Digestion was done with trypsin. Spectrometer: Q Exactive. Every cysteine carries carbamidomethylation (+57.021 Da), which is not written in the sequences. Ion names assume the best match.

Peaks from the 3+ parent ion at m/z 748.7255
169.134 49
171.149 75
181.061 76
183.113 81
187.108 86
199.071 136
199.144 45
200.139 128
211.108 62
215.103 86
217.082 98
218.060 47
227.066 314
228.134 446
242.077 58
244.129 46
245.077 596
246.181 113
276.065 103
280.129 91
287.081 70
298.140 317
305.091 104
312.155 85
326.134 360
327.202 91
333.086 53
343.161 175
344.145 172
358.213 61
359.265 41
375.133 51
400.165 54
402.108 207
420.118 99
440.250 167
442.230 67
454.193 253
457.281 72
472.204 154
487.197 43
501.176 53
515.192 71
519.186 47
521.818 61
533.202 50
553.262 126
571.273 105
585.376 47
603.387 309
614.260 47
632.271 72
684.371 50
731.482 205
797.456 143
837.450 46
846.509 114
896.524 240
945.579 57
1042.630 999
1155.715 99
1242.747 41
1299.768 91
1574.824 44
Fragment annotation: 171.149 = internal VV-28; 187.108 = internal DV-28; 199.144 = internal VV; 200.139 = internal VQ-28; 215.103 = internal DV; 217.082 = a(2); 218.060 = internal CG; 227.066 = b(2)-18; 228.134 = internal VQ; 244.129 = internal DK; 245.077 = b(2); 246.181 = y(2); 276.065 = internal DC; 287.081 = internal CGS-18; 305.091 = internal CGS; 312.155 = internal PVD; 326.134 = b(3)-18; 327.202 = internal VQV; 333.086 = internal DCG; 343.161 = internal DVQ; 344.145 = b(3); 358.213 = internal PFL; 359.265 = y(3); 375.133 = internal VDC; 420.118 = internal DCGS; 440.250 = internal PVDK; 442.230 = internal DVQV; 454.193 = b(4)-18; 457.281 = internal PFLV; 472.204 = b(4); 521.818 = y(9)^2; 553.262 = b(5)-18; 571.273 = b(5); 603.387 = y(5); 684.371 = internal PVDKPF; 731.482 = y(6); 837.450 = y(15)^2; 846.509 = y(7); 945.579 = y(8); 1042.630 = y(9); 1155.715 = y(10); 1242.747 = y(11); 1299.768 = y(12); 1574.824 = y(14)
Peptide: EDVQVVDCGSLPVDKPFLVK, 0.99
Mods: only the fixed ones | Chemical formula: C100H162N24O32S | Calculated mass: 2243.1508 Da | Precursor mass error: +1.7 ppm | Intensity explained: 77% | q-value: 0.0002 | Order not shown by the fragments: E1-D2, D7-C8, P16-F17, V19-K20